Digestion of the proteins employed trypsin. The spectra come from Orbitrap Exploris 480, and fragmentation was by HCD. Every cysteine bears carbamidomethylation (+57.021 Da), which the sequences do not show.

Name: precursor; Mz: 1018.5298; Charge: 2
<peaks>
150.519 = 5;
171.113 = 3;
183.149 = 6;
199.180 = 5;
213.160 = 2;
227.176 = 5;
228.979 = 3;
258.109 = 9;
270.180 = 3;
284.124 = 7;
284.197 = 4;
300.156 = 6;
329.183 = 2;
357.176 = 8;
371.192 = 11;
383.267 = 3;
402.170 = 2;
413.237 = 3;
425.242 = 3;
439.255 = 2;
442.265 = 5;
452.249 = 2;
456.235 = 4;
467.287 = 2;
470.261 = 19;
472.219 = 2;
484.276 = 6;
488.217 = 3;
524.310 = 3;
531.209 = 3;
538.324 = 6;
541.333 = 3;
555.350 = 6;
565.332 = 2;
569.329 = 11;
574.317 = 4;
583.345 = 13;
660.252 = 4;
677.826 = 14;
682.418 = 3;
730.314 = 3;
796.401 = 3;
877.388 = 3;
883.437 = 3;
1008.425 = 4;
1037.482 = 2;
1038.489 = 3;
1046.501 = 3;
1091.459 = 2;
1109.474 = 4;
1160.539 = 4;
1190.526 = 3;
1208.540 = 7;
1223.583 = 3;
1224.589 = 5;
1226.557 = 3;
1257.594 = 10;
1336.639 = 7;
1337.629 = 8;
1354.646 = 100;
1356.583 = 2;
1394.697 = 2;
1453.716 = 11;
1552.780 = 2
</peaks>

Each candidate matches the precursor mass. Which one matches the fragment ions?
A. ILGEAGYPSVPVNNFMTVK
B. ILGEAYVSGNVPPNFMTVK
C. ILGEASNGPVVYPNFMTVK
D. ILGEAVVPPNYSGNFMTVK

It is D, ILGEAVVPPNYSGNFMTVK. Count of matched b and y ions: 5 for A, 5 for B, 5 for C and 15 for D.

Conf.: 99%
Matched peaks: y7 at 796.401, y8 at 883.437, y9 at 1046.501, y10 at 1160.539, y11 at 1257.594, y12 at 1354.646, y12²⁺ at 677.826, y13 at 1453.716, y14 at 1552.780, b2 at 227.176, b3 at 284.197, b4 at 413.237, b5 at 484.276, b6 at 583.345, b7 at 682.418, y12-H2O at 1336.639, y12-NH3 at 1337.629, b6-H2O at 565.332, b14-NH3 at 1394.697, a2 at 199.180, a6 at 555.350, LG internal at 171.113, GEA internal at 258.109, AVV internal at 270.180, LGE internal at 300.156, GEAV internal at 357.176, LGEA internal at 371.192, PPNY internal at 472.219